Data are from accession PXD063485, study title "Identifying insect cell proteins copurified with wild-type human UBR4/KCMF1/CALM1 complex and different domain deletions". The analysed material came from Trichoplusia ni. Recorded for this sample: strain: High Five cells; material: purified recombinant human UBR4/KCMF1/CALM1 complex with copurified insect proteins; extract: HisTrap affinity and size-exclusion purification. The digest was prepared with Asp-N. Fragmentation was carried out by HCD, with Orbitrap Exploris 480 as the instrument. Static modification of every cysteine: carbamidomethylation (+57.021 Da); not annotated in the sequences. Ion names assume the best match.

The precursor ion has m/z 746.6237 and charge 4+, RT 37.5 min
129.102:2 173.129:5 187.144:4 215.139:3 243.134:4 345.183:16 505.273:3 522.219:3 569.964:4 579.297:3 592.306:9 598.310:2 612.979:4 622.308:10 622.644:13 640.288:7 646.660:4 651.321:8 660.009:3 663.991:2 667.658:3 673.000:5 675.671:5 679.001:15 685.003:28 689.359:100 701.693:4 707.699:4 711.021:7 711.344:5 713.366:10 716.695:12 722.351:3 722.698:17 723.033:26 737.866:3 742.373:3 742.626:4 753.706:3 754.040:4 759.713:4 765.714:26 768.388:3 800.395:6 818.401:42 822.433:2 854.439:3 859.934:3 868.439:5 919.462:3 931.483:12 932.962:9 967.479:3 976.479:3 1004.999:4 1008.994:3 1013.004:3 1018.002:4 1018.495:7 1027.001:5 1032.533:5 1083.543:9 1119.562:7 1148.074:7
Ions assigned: y7 = 689.359 | y8 = 818.401 | b17³⁺ = 685.003 | b18³⁺+i = 723.033 | b19³⁺ = 765.714 | b18³⁺ = 722.698 | y7²⁺ = 345.183 | b15³⁺+i = 622.644 | y9 = 931.483 | b15³⁺ = 622.308 | y6 = 592.306 | b15²⁺ = 932.962 | b18²⁺ = 1083.543 | b16³⁺ = 651.321 | b17-H2O²⁺+i = 1018.495 | b10²⁺ = 640.288 | y11 = 1119.562 | b19²⁺ = 1148.074 | y8-H2O = 800.395 | b14²⁺ = 868.439 | b17²⁺ = 1027.001 | y10 = 1032.533 | b17-H2O²⁺ = 1018.002 | prec-NH3⁴⁺+i = 742.626 | internal TI-CO = 187.144 | internal IE = 243.134 | b4 = 522.219 | internal TI = 215.139 | y5 = 505.273 | b12²⁺ = 768.388 | prec-NH3⁴⁺ = 742.373 | b16-H2O²⁺ = 967.479 | b14³⁺ = 579.297 | b16²⁺ = 976.479 | b14-NH3²⁺ = 859.934
Hits:
1. DYKDRRNESDKKSIESTIEPSSRTAA: 0.90
Mass error: +0.5 ppm
Share of listed intensity explained: 76%
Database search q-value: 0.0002
Source protein: Protein PRRC2C-like (LOC113493000, A0A7E5VE28)
Neutral mass: 2982.466 Da
Stretches of unproven order: D1-D4, R5-D10, S13-I14, S22-A26